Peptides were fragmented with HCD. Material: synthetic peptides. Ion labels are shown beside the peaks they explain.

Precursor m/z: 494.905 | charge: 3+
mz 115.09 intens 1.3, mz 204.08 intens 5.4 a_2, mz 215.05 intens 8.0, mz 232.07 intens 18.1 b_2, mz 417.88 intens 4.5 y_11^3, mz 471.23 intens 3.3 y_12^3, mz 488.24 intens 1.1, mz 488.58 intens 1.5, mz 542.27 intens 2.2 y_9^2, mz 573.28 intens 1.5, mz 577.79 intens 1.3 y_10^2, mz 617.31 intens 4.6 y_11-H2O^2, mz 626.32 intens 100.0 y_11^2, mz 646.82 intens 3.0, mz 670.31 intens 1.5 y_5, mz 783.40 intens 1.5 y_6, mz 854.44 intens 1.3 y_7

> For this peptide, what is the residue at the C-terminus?
The residue is lysine (K).

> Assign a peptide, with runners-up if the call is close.
AC[Carbamidomethyl]PATQALEEHQK
Chance of being right: 0.99